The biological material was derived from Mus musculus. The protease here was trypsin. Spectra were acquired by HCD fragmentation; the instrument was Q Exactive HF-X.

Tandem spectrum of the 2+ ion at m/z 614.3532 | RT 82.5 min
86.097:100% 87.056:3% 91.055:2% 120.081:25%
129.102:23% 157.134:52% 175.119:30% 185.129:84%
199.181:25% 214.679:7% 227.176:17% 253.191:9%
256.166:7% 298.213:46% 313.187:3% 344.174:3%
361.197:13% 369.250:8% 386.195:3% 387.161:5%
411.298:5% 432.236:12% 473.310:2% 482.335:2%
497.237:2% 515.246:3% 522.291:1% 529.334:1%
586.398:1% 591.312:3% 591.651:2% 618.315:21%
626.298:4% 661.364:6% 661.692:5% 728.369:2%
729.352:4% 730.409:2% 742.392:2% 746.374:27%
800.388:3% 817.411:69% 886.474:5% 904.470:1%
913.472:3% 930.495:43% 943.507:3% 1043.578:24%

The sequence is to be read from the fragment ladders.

With a charge of 2+, the precursor at m/z 614.3532 amounts to 1226.692 Da as a neutral molecule.

y-ion ladder, read starting at the C-terminus, from H2O plus a proton (19.018):
y1 175.119: +156.101 = R
y2 361.197: +186.078 = W
y3 432.236: +71.039 = A
y4 618.315: +186.079 = W
y5 746.374: +128.059 = Q
y6 817.411: +71.037 = A
y7 930.495: +113.084 = L/I
y8 1043.578: +113.083 = L/I
Taking the last y ion from MH+ leaves 184.12 = a gap consistent with A + L/I

From a start of one proton (1.007), the b ions read from the N-terminal end:
b2 185.129: +184.122 = a gap consistent with A + L/I
b3 298.213: +113.084 = L/I
b4 411.298: +113.085 = L/I
b5 482.335: +71.037 = A

Putting the steps together: [184.122 Da]LLAQWAWR. This is not a full sequence. L = Leu or Ile.

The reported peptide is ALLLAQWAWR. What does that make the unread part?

Gap 184.122 -> AL (184.121)
The peptide's calculated mass is 1226.692 Da.

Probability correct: 0.99
Ions assigned: 86.097 L/I immonium, 157.134 a2, 175.119 y1, 185.129 b2, 199.181 int LL-28, 227.176 int LL, 298.213 b3, 313.187 int LAQ, 344.174 y2-17, 361.197 y2, 411.298 b4, 432.236 y3, 482.335 b5, 522.291 y8^2, 618.315 y4, 729.352 y5-17, 746.374 y5, 800.388 y6-17, 817.411 y6, 913.472 y7-17, 930.495 y7, 1043.578 y8